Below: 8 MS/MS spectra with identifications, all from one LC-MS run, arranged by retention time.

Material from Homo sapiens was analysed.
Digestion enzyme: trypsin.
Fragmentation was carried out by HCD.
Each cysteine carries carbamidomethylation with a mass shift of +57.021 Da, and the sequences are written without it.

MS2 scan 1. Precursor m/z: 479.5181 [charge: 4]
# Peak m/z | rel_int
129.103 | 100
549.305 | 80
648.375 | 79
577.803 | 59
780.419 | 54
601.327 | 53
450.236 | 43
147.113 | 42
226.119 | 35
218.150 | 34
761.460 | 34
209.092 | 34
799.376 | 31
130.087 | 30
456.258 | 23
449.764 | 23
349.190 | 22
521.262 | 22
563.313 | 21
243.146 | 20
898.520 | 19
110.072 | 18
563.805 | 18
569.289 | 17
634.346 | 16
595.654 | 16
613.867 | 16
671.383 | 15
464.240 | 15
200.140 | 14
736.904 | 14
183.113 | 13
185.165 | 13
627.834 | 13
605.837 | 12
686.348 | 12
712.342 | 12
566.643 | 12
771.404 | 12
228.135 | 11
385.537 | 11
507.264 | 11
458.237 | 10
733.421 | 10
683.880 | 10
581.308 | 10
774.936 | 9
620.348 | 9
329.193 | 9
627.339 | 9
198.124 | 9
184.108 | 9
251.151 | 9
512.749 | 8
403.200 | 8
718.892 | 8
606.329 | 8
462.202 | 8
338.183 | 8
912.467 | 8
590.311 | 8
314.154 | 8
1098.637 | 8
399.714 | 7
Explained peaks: y1 +K 147.113, y2 +A 218.150, y3 +M 349.190, y4 +T 450.236, y5 +V 549.305, y6 +V 648.375, y7 +I 761.460, y8 +H 898.520, y8^2 449.764, y10 +SI 1098.637, y11^2 +K 613.867, y12^2 +N(+0.98) 671.383, y13^2 +M 736.904, y14^2 +S 780.419, y15^3 +K 563.313, y16^3 +N 601.327, b2 +IN 228.135, b10^2 577.803, b10^3 385.537, b11^2 +I 634.346, b12^2 +V 683.880, b12^3 456.258, b13^2 +V 733.421, b15^3 +TM 566.643, y1-H2O 129.103, y1-NH3 130.087, b10-NH3^2 569.289, b14-H2O^2 774.936, a2 200.140, NK internal 243.146, IH internal 251.151, SIH internal 338.183, VTMA internal 403.200, KSMN(+0.98) internal 462.202, H immonium 110.072
First choice: INKSMN(+0.98)KSIHIVVTMAK, probability 99%
Formula: C83H147N23O24S2 | Matched intensity: 71% | Bonds covered: 15 of 16 | Protein's organism: Homo sapiens | Order taken from the database: S8-I9

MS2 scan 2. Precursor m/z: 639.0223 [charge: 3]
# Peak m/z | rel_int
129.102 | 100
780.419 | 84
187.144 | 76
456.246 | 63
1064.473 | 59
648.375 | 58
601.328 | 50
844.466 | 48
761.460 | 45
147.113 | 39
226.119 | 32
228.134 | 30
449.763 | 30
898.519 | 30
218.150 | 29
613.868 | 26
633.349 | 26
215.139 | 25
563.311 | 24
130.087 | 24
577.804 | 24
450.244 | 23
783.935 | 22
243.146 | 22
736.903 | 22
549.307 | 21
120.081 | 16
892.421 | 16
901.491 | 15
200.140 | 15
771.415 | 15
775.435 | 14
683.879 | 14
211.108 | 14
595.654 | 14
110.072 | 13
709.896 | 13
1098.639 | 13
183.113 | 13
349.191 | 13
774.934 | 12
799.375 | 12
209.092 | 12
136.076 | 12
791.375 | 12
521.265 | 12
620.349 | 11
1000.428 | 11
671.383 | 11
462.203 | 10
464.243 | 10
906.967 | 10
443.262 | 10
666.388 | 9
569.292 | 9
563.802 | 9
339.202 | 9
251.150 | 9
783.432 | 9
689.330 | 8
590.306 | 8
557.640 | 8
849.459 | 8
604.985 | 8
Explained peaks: y1 +K 147.113, y2 +A 218.150, y3 +M 349.191, y5 +VT 549.307, y6 +V 648.375, y7 +I 761.460, y8 +H 898.519, y8^2 449.763, y10 +SI 1098.639, y11^2 +K 613.868, y12^2 +N(+0.98) 671.383, y13^2 +M 736.903, y14^2 +S 780.419, y15^2 +K 844.466, y15^3 563.311, y16^2 +N 901.491, y16^3 601.328, b2 +IN 228.134, b4 +KS 443.262, b6 +MN(+0.98) 689.330, b10^2 577.804, b12^2 +IV 683.879, b14^2 +VT 783.935, b15^2 +M 849.459, y1-H2O 129.102, y1-NH3 130.087, y14-H2O^2 771.415, b2-NH3 211.108, b3-NH3 339.202, b10-NH3^2 569.292, b14-H2O^2 774.934, a2 200.140, prec-NH3^3 633.349, NK internal 243.146, IH internal 251.150, KSMN(+0.98) internal 462.203, H immonium 110.072, b14-H2O^2 iso1 775.435
First choice: INKSMN(+0.98)KSIHIVVTMAK, probability 99%
Formula: C83H147N23O24S2 | Matched intensity: 66% | Bonds covered: 14 of 16 | Protein's organism: Homo sapiens | Order taken from the database: S8-I9, V13-T14

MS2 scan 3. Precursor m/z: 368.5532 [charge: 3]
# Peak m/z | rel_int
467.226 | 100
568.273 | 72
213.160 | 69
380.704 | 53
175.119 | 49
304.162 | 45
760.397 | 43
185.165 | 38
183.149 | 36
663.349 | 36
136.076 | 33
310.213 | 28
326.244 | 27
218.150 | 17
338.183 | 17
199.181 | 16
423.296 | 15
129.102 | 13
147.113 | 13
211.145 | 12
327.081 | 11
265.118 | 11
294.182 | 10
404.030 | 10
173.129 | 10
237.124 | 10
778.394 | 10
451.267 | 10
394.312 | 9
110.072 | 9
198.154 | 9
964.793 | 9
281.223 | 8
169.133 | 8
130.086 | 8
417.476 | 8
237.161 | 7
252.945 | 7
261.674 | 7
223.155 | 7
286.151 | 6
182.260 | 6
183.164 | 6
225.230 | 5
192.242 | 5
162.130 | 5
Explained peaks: y1 +R 175.119, y2 +E 304.162, y3 +Y 467.226, y4 +T 568.273, b2 +VL 213.160, b3 +L 326.244, b4 +P 423.296, y2-H2O 286.151, y5-H2O 663.349, y6-H2O 760.397, y6-H2O^2 380.704, a2 185.165, LP-CO internal 183.149, LP internal 211.145, TY-CO internal 237.124, TY internal 265.118, Y immonium 136.076
First choice: VLLPLTYER, probability 99%
Formula: C52H86N12O14 | Matched intensity: 70% | Bonds covered: 7 of 8 | Protein's organism: Homo sapiens | Order taken from the database: V1-L2

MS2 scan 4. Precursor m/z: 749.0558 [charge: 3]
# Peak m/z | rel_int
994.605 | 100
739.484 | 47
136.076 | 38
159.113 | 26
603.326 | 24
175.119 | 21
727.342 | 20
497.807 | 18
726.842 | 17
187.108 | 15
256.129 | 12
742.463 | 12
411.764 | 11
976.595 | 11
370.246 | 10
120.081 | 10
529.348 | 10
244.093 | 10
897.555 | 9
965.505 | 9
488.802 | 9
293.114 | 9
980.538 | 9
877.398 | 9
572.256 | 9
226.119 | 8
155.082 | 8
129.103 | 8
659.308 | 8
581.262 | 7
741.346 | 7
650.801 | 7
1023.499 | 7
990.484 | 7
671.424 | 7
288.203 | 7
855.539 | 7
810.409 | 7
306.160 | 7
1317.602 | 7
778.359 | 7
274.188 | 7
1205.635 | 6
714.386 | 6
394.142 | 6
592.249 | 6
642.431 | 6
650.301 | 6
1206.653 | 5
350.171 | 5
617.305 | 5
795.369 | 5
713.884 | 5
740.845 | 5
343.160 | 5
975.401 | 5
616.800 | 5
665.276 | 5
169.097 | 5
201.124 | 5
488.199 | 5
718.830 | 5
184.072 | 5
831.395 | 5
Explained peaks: y1 +R 175.119, y2 +L 288.203, y4 +LQ 529.348, y5 +I 642.431, y6 +P 739.484, y6^2 370.246, y8 +GT 897.555, y9 +P 994.605, y9^2 497.807, b2 +SV 187.108, b3 +Y 350.171, b6 +EAD 665.276, b7 +L 778.359, y7-H2O^2 411.764, y9-H2O 976.595, y9-H2O^2 488.802, b2-H2O 169.097, b8-H2O 831.395, a2 159.113, PG internal 155.082, APG internal 226.119, EN internal 244.093, SAP internal 256.129, YE internal 293.114, Y immonium 136.076
First choice: SVYEADLAENSAPGTPILQLR at M+1, probability 90%
Formula: C98H158N26O34 | Matched intensity: 58% | Bonds covered: 11 of 20 | Protein's organism: Homo sapiens | Order taken from the database: S1-V2, E4-D6, A8-A12, G14-T15, L18-Q19

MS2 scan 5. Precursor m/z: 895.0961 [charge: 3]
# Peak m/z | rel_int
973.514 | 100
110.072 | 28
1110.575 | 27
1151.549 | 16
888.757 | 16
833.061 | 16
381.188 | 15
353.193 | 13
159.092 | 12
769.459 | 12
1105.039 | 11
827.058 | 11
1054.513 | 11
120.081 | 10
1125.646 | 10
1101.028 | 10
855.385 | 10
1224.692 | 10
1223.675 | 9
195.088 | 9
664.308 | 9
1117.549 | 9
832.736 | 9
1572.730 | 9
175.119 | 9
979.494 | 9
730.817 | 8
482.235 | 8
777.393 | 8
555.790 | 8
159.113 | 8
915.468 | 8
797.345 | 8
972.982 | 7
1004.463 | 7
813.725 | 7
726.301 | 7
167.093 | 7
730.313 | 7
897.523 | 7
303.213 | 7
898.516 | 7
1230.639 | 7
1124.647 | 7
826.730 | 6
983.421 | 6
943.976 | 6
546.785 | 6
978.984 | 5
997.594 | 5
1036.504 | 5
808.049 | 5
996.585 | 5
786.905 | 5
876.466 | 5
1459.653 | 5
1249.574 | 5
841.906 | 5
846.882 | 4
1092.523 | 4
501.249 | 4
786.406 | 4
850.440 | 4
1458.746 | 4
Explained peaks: y1 +R 175.119, y3 +YY 501.249, y4 +Y 664.308, y5 +I 777.393, y6 +V 876.466, y7 +P 973.514, y8 +H 1110.575, y8^2 555.790, y12^2 786.406, y13^2 +Q 850.440, y15^2 +AW 978.984, y16^2 +D 1036.504, y17^2 +E 1101.028, y18^2 +T 1151.549, y19^3 +H 813.725, b4 381.188, b5 +T 482.235, b7 +ED 726.301, b8 +A 797.345, b9 +W 983.421, b13^2 730.313, b15^2 +LH 855.385, y17-NH3^2 1092.523, b15-NH3^2 846.882, a2 159.113, a4 353.193, prec-H2O^3 888.757, GH-CO internal 167.093, GH internal 195.088, H immonium 110.072, F immonium 120.081, W immonium 159.092, b13^2 iso1 730.817, y12^2 iso1 786.905, y15^2 iso1 979.494
First choice: SVGHTEDAWQSNFLHPVIYYYR at M+1, probability 90%
Formula: C125H172N32O35 | Matched intensity: 65% | Bonds covered: 16 of 21 | Protein's organism: Homo sapiens | Order taken from the database: S1-G3, S11-F13

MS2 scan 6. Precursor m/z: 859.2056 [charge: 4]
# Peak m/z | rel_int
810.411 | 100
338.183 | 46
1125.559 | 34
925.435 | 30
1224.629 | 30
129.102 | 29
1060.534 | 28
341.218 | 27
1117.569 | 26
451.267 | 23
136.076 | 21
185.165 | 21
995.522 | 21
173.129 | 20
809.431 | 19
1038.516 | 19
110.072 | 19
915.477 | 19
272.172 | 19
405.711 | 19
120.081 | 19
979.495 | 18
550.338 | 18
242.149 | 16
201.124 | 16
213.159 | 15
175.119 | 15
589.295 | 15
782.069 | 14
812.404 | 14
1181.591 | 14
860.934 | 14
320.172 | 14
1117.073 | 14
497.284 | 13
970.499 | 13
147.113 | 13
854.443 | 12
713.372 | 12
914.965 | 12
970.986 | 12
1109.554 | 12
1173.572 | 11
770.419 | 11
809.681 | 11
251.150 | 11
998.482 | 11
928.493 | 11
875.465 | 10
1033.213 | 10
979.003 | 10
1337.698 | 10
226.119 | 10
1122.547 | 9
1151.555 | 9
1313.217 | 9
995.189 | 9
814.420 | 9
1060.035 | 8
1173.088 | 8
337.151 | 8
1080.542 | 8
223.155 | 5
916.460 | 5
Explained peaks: y1 +R 175.119, y2 +P 272.172, y5 +AGP 497.284, y8 +PSE 810.411, y8^2 405.711, y9 +D 925.435, y10 +L 1038.516, y11 +S 1125.559, y12 +V 1224.629, y13 +I 1337.698, y20^3 713.372, y28^3 995.189, b2 +SI 201.124, b3 +H 338.183, b4 +I 451.267, b5 +V 550.338, b14^2 770.419, b24^3 875.465, y20-H2O^2 1060.534, y21-H2O^2 1117.073, y21-NH3^2 1117.569, b3-H2O 320.172, a2 173.129, IV-CO internal 185.165, IV internal 213.159, IH-CO internal 223.155, AGP internal 226.119, IH internal 251.150, H immonium 110.072, y28^3 iso1 995.522
First choice: SIHIVVTM(+15.99)AKSLENSVENKIVSLDPSEAGPPR, probability 90%
Formula: C148H249N41O50S | Matched intensity: 59% | Bonds covered: 15 of 31 | Protein's organism: Homo sapiens | Order taken from the database: S1-I2, V6-L12, E13-N14, S15-K19, P25-E27, A28-P30

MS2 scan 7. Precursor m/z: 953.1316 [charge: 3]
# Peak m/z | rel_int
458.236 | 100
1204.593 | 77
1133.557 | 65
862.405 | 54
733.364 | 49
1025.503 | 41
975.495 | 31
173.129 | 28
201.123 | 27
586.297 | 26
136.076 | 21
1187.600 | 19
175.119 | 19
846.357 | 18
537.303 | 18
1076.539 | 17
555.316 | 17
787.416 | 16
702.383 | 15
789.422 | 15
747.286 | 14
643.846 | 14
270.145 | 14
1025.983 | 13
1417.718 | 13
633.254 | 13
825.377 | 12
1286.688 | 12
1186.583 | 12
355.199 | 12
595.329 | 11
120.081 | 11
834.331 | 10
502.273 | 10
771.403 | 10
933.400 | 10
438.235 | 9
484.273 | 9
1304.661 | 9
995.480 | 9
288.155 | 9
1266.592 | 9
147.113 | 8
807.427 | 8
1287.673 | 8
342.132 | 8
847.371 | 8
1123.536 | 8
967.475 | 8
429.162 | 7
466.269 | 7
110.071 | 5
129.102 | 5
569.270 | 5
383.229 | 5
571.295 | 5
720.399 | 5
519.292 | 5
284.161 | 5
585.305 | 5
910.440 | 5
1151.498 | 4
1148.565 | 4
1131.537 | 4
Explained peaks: y1 +R 175.119, y4 +PGE 458.236, y5 +Q 586.297, y6 +F 733.364, y7 +E 862.405, y8 +L 975.495, y9 +T 1076.539, y10 +G 1133.557, y11 +A 1204.593, y13 +NV 1417.718, b2 +TV 201.123, b3 +S 288.155, b7 720.399, b8 +S 807.427, b11 +PED 1148.565, y5-NH3 569.270, y11-H2O 1186.583, b3-H2O 270.145, b4-H2O 383.229, b5-H2O 484.273, b6-H2O 555.316, b7-H2O 702.383, b8-H2O 789.422, a2 173.129, PED internal 342.132, SPED internal 429.162, PEDYQ internal 633.254, F immonium 120.081, Y immonium 136.076
First choice: TVSLTAFSPEDYQNVAGTLEFQPGER at M+1, probability 90%
Formula: C126H190N32O44 | Matched intensity: 65% | Bonds covered: 15 of 25 | Protein's organism: Homo sapiens | Order taken from the database: T1-V2, L4-F7, P9-D11, Y12-Q13, N14-V15, P23-E25

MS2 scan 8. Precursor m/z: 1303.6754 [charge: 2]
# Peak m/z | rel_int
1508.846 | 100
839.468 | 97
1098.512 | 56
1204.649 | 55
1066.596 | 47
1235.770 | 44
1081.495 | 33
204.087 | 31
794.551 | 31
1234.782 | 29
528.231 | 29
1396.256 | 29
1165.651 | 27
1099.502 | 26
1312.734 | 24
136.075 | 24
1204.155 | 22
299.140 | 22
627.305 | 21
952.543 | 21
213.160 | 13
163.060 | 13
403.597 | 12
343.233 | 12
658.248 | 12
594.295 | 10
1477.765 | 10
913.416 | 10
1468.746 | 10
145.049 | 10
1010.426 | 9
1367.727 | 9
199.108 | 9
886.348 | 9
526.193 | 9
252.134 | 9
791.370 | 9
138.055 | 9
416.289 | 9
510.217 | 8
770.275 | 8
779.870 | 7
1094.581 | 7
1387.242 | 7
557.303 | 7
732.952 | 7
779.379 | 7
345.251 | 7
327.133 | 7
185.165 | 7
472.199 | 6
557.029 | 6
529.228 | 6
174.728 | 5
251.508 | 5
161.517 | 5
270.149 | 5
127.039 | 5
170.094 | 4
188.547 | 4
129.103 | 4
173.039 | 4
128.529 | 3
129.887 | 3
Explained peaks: y3 +VVK 345.251, y4 +A 416.289, y7 +PYY 839.468, y8 +L 952.543, y9 +N 1066.596, y10 +V 1165.651, y11 +F 1312.734, y13 +PV 1508.846, b2 +VI 213.160, b8 913.416, b10 +NA 1098.512, y1-H2O 129.103, b10-NH3 1081.495, a2 185.165, YY-CO internal 299.140, YY internal 327.133, PYYAV internal 594.295, Y immonium 136.075
First choice: VIVEDQNDNAPVFVNLPYYAVVK, probability 90%
Formula: C121H184N28O36 | Matched intensity: 47% | Bonds covered: 10 of 22 | Protein's organism: Homo sapiens | Order taken from the database: V1-I2, V3-D8, N9-A10, P11-V12, P17-Y19, V21-K23